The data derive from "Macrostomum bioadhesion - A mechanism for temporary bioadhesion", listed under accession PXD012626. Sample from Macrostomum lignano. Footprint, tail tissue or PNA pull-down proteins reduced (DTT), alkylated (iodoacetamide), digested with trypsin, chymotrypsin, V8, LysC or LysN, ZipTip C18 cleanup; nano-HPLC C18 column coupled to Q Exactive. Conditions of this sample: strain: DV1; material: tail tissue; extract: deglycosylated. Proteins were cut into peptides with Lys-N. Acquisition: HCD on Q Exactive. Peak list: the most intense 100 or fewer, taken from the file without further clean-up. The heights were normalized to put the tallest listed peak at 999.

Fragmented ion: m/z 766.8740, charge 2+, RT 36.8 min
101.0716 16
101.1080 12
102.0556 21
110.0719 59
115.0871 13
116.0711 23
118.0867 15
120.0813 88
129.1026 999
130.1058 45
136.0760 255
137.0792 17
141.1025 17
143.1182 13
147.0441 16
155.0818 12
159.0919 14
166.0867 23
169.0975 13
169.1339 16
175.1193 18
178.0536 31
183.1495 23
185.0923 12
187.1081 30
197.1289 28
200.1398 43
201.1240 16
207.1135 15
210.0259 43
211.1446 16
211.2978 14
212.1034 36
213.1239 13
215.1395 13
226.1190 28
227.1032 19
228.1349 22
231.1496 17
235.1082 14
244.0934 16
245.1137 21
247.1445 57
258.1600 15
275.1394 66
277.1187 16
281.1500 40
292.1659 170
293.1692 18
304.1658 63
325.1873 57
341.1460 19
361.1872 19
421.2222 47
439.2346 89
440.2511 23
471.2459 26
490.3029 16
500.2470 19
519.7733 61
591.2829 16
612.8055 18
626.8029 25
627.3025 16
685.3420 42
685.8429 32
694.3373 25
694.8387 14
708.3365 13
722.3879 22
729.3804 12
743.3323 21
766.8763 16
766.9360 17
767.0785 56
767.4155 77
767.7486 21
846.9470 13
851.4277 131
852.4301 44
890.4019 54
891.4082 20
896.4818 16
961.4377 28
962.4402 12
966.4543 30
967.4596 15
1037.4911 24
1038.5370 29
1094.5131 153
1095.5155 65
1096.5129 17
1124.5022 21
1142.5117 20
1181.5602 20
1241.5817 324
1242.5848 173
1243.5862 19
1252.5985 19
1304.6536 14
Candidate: YKFGADERVDAYV
How sure: firm, 99%
Competing matches: none in contention
Chemical formula: C70H101N17O22; Bonds covered: 10 of 12; Termini: one end was not made by the enzyme; Order taken from the database: R8-D10
Marked peaks: 118.09 (y1+) | 281.15 (y2+) | 722.39 (y6+) | 851.43 (y7+) | 966.45 (y8+) | 1037.49 (y9+) | 1094.51 (y10+) | 1241.58 (y11+) | 685.34 (y12++) | 292.17 (b2+) | 439.23 (b3+) | 1181.56 (b10+) | 591.28 (b10++) | 1252.60 (b11+) | 626.80 (b11++) | 708.34 (b12++) | 275.14 (b2-NH3+) | 421.22 (b3-H2O+) | 766.88 (p++) | 244.09 (internal GAD) | 500.25 (internal DERV) | 101.11 (immonium K) | 102.06 (immonium E) | 120.08 (immonium F) | 136.08 (immonium Y) | 137.08 (immonium Y M+1) | 293.17 (b2+ M+1) | 627.30 (b11++ M+1) | 685.84 (y12++ M+1) | 852.43 (y7+ M+1) | 967.46 (y8+ M+1) | 1095.52 (y10+ M+1) | 1096.51 (y10+ M+2) | 1242.58 (y11+ M+1) | 1243.59 (y11+ M+2)